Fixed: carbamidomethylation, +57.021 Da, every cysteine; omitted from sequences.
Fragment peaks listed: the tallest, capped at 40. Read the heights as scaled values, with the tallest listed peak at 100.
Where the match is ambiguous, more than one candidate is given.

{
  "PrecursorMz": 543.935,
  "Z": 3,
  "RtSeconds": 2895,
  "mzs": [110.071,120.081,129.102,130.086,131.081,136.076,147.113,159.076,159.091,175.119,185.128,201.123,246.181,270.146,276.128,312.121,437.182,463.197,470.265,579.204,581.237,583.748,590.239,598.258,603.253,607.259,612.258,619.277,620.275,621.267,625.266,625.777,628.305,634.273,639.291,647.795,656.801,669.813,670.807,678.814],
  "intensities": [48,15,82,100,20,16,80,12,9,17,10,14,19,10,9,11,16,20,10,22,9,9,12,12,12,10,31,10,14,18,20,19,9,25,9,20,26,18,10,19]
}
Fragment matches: y1-NH3 (130.086), y1-H2O (129.102), y1 (147.113), Imm-H (110.071), b12-H2O++ (634.273), a2 (131.081), y2 (246.181), b2 (159.076), b5 (470.265), y11-H2O++ (628.305), b11-H2O++ (583.748)
Ranking:
- TGPTLDHTHVSTVVK, carrying a calcium ion in place of two protons (+37.947 Da) at an undetermined site (confidence 40%)
Precursor neutral mass: 1628.783 Da

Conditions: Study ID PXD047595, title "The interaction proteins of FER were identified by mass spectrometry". Sample from Arabidopsis thaliana. Sample details: genotype: FER-GFP transgenic; treatment: FER-GFP pull-down. Protease: trypsin. Recorded with HCD fragmentation (instrument: Q Exactive Plus).